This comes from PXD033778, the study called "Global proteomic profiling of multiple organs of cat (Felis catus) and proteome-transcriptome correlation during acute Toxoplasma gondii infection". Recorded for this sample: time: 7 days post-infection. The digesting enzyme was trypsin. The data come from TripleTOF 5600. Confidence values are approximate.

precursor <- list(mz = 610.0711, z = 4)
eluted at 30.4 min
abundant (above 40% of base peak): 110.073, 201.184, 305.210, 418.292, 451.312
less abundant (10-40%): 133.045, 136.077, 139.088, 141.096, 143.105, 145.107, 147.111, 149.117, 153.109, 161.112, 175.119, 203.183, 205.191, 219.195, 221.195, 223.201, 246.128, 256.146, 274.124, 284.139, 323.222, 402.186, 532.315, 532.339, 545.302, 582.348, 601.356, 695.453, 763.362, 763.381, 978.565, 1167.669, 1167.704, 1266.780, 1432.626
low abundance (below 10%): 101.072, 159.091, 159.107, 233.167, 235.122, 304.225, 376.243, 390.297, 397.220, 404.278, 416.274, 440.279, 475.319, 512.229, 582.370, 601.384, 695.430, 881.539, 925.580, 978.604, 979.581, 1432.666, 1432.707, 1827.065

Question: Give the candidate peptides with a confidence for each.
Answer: [iTRAQ8plex]-LNC[Carbamidomethyl]TQC[Carbamidomethyl]LQHPWLMK[iTRAQ8plex], 0.99

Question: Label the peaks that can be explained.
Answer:
451.312 y1
582.348 y2
695.453 y3
881.539 y4
978.565 y5
418.292 b1
532.339 b2
390.297 a1
397.220 PWL internal
110.073 H immonium
159.091 W immonium
305.210 tag ion

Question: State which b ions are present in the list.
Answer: b1 and b2.

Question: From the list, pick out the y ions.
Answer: y1, y2, y3, y4 and y5.